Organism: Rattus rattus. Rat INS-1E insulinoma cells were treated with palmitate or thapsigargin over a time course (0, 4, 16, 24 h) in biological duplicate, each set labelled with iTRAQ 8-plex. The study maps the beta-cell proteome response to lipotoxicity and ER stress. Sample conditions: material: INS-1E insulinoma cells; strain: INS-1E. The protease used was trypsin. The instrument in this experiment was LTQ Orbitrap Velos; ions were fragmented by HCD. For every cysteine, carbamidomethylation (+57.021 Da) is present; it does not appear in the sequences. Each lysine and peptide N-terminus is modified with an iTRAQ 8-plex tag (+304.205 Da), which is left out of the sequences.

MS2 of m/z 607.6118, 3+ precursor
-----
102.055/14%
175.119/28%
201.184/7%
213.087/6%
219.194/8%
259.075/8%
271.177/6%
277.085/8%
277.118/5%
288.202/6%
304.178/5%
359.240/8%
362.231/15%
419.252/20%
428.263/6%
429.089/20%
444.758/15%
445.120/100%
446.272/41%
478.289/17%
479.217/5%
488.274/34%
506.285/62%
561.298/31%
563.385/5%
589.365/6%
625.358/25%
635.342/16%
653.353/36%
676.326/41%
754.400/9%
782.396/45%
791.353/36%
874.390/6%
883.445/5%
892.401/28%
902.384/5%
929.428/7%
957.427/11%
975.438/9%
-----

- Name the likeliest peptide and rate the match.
  GGSFEM[+15.9949]TDDDSAIR
Conf.: 0.99
Other possibilities: -

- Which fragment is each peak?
  506.285  b3
782.396  b5
446.272  y4
676.326  y6
653.353  b4
791.353  y7
488.274  b3-H2O
561.298  y5
175.119  y1
892.401  y8
625.358  a4
419.252  b2
478.289  a3
635.342  b4-H2O
362.231  b1
102.055  immonium E
754.400  a5
975.438  y9-CH4SO
359.240  y3
277.085  int. EM[+15.9949]
259.075  int. EM[+15.9949]-H2O
929.428  b6
288.202  y2
874.390  y8-H2O
271.177  y2-NH3
428.263  y4-H2O
277.118  int. FE

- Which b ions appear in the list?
  b1, b2, b3, b4, b5 and b6.